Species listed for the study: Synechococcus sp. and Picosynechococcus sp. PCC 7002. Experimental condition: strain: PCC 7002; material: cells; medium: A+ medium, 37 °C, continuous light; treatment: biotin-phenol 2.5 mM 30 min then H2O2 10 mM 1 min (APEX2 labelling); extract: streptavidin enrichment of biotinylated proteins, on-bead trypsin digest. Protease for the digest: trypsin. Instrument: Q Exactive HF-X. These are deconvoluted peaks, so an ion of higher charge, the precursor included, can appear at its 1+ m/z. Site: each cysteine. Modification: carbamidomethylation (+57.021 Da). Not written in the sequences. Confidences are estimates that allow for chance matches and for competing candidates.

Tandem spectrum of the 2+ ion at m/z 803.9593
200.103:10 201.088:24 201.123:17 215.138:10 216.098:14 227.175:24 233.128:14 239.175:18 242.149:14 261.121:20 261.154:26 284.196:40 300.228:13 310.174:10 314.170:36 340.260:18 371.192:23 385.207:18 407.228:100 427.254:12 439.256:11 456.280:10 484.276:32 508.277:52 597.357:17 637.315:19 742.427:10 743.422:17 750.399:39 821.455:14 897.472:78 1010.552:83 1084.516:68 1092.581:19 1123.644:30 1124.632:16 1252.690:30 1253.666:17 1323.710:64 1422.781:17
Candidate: IAVAEILFLETPYK (prob. 99%)
PTMs: none | Mass error: +1.4 ppm | Backbone bonds with an ion: 11 of 13 | Source protein: Transcription antitermination protein NusB (nusB, B1XIZ3) | Position in protein: 160-173 | Precursor neutral mass: 1605.904 Da | Residues the ladder does not order: I1-A2, Y13-K14
Fragment annotation:
y2+	310.174
y3+	407.228
y4+	508.277
y5+	637.315
y6+	750.399
y7+	897.472
y8+	1010.552
y9+	1123.644
y10+	1252.690
y11+	1323.710
y12+	1422.781
b3+	284.196
b5+	484.276
b6+	597.357
a5+	456.280
internal-AE	201.088
internal-IL	227.175
internal-PY-CO	233.128
internal-AVA	242.149
internal-PY	261.121
internal-AEI	314.170
internal-AVAE	371.192
internal-AEIL	427.254